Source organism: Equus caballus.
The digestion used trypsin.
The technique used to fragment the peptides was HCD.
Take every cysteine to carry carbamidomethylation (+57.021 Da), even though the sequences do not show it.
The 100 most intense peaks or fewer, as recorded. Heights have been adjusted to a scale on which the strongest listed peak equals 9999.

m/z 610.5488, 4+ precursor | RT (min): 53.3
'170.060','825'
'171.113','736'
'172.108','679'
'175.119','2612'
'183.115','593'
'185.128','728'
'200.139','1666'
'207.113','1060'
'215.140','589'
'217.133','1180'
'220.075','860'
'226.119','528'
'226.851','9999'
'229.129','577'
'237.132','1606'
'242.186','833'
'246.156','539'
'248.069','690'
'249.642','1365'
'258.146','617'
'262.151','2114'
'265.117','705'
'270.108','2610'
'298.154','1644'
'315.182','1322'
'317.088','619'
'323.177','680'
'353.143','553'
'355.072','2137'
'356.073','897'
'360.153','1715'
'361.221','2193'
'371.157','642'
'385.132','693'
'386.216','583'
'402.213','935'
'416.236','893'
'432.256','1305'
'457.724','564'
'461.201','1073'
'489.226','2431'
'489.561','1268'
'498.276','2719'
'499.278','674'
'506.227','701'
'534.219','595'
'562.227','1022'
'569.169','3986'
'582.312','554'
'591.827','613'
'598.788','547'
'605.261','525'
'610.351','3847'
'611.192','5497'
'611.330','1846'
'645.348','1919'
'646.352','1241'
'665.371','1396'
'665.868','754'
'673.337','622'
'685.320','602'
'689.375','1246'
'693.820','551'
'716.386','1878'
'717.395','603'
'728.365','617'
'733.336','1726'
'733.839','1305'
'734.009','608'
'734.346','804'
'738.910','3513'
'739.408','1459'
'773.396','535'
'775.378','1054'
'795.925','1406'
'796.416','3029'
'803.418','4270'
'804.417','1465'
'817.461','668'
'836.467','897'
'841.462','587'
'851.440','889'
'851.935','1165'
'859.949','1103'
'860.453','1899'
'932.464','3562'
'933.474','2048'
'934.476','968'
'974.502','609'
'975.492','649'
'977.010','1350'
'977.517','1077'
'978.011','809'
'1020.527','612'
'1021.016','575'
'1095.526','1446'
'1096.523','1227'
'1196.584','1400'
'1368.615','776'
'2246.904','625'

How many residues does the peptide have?
21 residues in total.

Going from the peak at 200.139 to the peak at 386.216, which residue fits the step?
The difference is 186.077, which corresponds to tryptophan (W), residue mass 186.079.

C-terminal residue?
It is arginine (R).

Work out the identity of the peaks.
y1: 175.119
y2: 262.151
y3: 361.221
y4: 498.276
y4(2+): 249.642
y5: 645.348
y5(2+): 323.177
y6: 716.386
y7: 803.418
y7(2+): 402.213
y8: 932.464
y9: 1095.526
y10: 1196.584
y10(2+): 598.788
y12: 1368.615
y13(2+): 733.336
y13(3+): 489.226
y18(3+): 685.320
b2: 200.139
b3: 386.216
b4(3+): 172.108
b8: 974.502
y8-H2O(2+): 457.724
b2-NH3: 183.115
b7-H2O: 841.462
internal-DPG: 270.108
internal-PFD: 360.153
internal-PGDT: 371.157
internal-DPGD: 385.132
internal-TPFD: 461.201
internal-PGDTY: 534.219
y13(3+)+i: 489.561
y4+i: 499.278
y5+i: 646.352
y6+i: 717.395
y13(2+)+i: 733.839
y13(2+)+2i: 734.346
y7+i: 804.417
y8+i: 933.474
y8+2i: 934.476
y9+i: 1096.523

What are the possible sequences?
AKWKTPFDPGDTYESAFHVSR, probability 0.99

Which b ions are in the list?
b2, b3, b4 and b8.

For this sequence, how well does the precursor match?
Error +0.2 ppm vs. calculated m/z 610.5487.